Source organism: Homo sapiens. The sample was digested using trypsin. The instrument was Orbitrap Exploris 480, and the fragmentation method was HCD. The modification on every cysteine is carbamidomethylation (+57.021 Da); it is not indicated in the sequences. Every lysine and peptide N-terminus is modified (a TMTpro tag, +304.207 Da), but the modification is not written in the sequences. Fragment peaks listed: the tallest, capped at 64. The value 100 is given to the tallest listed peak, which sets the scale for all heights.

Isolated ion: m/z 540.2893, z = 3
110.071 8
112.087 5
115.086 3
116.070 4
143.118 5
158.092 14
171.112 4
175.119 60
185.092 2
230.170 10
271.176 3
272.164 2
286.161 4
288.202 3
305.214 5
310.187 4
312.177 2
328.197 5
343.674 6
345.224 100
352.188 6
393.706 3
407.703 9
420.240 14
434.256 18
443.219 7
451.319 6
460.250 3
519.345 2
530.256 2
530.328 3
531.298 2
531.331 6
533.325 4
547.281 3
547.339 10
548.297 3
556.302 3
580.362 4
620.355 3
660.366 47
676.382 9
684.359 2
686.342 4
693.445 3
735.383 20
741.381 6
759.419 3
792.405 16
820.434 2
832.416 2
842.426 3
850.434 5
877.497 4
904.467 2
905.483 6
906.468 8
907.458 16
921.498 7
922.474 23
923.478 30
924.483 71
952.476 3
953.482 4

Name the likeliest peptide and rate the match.
EIETTGQIMHR (prob. 99%)

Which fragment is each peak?
Imm-H at 110.071; Imm-R-NH3 at 112.087; y1-NH3 at 158.092; y1 at 175.119; tag ion at 305.214; y2 at 312.177; b1 at 434.256; y3 at 443.219; a2 at 519.345; b2 at 547.339; y4 at 556.302; b3 at 676.382; y5 at 684.359; y6 at 741.381; b4-H2O at 759.419; y7 at 842.426
Probably mixed in: DLSDGLR (2+, m/z 540.30): y2 at 288.202; y3 at 345.224; y4 at 460.250; b2 at 533.325; y5 at 547.281; b3 at 620.355; y6 at 660.366; b4 at 735.383; b5 at 792.405; b6 at 905.483